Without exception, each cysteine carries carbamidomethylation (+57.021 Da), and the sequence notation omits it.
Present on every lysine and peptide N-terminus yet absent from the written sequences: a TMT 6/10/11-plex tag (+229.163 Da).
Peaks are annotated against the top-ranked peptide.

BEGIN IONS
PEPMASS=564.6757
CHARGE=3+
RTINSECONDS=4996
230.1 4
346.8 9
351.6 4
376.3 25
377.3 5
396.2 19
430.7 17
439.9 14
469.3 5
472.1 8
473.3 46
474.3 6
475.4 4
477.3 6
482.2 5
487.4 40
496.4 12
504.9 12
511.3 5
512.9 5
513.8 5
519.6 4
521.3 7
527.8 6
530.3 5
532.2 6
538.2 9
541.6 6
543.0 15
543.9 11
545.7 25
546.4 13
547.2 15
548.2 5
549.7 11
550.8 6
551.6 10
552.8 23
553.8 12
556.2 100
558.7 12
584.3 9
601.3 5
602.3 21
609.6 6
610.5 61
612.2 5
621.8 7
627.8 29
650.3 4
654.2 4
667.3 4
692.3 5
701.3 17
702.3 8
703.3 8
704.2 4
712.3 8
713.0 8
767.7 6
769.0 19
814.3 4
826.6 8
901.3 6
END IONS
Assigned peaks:
* 376.3 = y1 +K
* 473.3 = y2 +P
* 602.3 = y3 +E
* 701.3 = y4 +V
* 814.3 = y5 +I
* 901.3 = y6 +S
* 692.3 = b4
* 346.8 = b4++
* 396.2 = b5++ +V
* 439.9 = b6++ +S
* 496.4 = b7++ +I
* 545.7 = b8++ +V
* 610.5 = b9++ +E
* 584.3 = y3-H2O
* 430.7 = b6-H2O++
* 487.4 = b7-H2O++
* 558.7 = precursor-H2O+++
* 377.3 = y1 13C
* 474.3 = y2 13C
* 702.3 = y4 13C
Candidate peptides:
1. LPDHVSIVEPK (99%)
PTMs: only the fixed ones
Formula: C72[13C]8H132N16[15N]2O21
Calculated monoisotopic mass: 1691.0024 Da
Explained intensity: 45%
Protein match: Small ribosomal subunit protein uS3 (RPS3, P23396)
Protein positions: 204-214
Protein's organism: Homo sapiens
Observed mass: 1691.005 Da

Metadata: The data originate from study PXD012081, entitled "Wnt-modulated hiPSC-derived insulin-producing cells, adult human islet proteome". Sample species: Homo sapiens. Sample details: run type: fraction series; material: hiPSC-derived pancreatic endocrine cells and adult pancreatic islets (mixed in TMT pool); extract: basic pH reversed-phase peptide fraction. Peptides were produced with trypsin as the protease. Fragment spectra were generated by CID and measured on Orbitrap Fusion. Low-resolution MS/MS; allow 0.5 m/z on fragment masses.